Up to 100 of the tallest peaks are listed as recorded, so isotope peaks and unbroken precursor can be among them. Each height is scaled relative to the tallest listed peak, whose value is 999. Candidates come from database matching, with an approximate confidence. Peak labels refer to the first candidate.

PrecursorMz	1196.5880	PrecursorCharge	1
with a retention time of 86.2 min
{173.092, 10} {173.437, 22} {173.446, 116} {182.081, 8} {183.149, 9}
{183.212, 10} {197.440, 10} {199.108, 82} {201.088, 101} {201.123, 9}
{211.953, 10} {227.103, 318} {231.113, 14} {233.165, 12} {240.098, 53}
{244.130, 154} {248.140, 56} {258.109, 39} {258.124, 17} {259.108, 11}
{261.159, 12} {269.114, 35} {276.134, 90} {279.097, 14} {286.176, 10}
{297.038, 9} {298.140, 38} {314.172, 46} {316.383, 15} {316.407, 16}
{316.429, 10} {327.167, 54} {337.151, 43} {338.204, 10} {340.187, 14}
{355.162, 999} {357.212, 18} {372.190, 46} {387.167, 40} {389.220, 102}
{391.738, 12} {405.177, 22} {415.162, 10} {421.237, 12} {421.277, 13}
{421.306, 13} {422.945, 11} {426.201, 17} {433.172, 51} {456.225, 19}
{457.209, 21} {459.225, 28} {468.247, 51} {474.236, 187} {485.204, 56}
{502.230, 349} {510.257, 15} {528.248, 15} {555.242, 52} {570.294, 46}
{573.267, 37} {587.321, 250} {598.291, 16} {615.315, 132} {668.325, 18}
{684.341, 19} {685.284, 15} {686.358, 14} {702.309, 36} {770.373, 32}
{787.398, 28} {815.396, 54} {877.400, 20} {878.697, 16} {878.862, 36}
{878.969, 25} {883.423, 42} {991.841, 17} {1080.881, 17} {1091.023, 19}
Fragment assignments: [(182.081, "y1"), (269.114, "y2"), (883.423, "y7"), (201.088, "b2"), (314.172, "b3"), (668.325, "b6"), (815.396, "b7"), (173.092, "a2"), (286.176, "a3"), (787.398, "a7")]
Top hit: AEIPEQFLSY
Est. probability: 0.90
Elemental formula: C56H81N11O18; Monoisotopic mass: 1195.5761 Da; Mass error: +3.9 ppm; Explained intensity: 8%; Bond coverage: 6 of 9; Source protein: Copine-8 (CPNE8, Q86YQ8); Location: 529-538; Organism: Homo sapiens; Measured neutral mass: 1195.581 Da; Residues the ladder does not order: A1-E2, P4-Q6

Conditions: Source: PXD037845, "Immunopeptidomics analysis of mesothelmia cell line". Sample species: Homo sapiens. Proteolytic digestion was not part of the sample preparation. Acquisition was done on Orbitrap Fusion.